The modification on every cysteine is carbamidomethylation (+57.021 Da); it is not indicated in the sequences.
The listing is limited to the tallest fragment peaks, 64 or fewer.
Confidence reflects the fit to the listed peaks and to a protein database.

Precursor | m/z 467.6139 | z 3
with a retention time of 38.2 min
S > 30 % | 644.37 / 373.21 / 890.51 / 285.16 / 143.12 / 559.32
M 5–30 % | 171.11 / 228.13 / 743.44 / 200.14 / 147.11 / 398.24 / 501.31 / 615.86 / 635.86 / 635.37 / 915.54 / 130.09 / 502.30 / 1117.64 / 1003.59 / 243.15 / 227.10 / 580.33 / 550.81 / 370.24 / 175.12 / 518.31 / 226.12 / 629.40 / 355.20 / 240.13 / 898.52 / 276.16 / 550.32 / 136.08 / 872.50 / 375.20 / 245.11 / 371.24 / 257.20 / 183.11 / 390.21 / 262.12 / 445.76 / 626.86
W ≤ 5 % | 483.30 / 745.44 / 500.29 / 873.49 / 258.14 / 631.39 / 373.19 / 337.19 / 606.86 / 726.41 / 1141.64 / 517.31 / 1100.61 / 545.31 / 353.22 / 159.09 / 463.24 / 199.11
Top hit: IGLNLFNKKPEK (99%)
Modified residues: none
Elemental formula: C65H109N17O17
Theoretical neutral mass: 1399.8187 Da
Share of listed intensity explained: 86%
Backbone bonds with an ion: 11 of 11
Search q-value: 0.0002
Neutral mass: 1399.820 Da
Marked peaks:
130.09  y1-NH3
143.12  a2
147.11  y1
171.11  b2
199.11  internal-PE-CO
200.14  internal-LN-CO
227.10  internal-PE
228.13  internal-LN
243.15  internal-NK
257.20  internal-KK
258.14  y2-H2O
262.12  internal-FN
276.16  y2
285.16  internal-GLN
355.20  y3-H2O
370.24  a4
371.24  internal-NKK
373.21  y3
375.20  internal-NLF
390.21  internal-FNK
398.24  b4
445.76  y7++
483.30  y4-H2O
501.31  y4
502.30  y8++
518.31  internal-FNKK
550.32  y9-H2O++
550.81  y9-NH3++
559.32  y9++
606.86  y10-H2O++
615.86  y10++
629.40  y5
635.37  y11-H2O++
635.86  y11-NH3++
644.37  y11++
726.41  y6-NH3
743.44  y6
872.50  y7-H2O
873.49  y7-NH3
890.51  y7
1003.59  y8
1100.61  y9-NH3
1117.64  y9

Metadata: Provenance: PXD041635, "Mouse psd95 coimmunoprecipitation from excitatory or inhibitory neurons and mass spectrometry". Biological source: Mus musculus. The study identifies PSD95-associated proteins in excitatory versus inhibitory neurons of mouse brain. A Cre-dependent PSD95-GFP knock-in was expressed in CaMKII-positive excitatory or vGAT-positive inhibitory neurons, and PSD95 complexes were pulled down with a GFP nanobody for proteomic analysis. Sample conditions: genotype: PSD95-GFP knock-in, Cre in CaMKII excitatory neurons; neuron type: excitatory; extract: GFP nanobody pull-down of PSD95 complexes. Proteolytic enzyme: trypsin. Data were collected with HCD fragmentation on LTQ.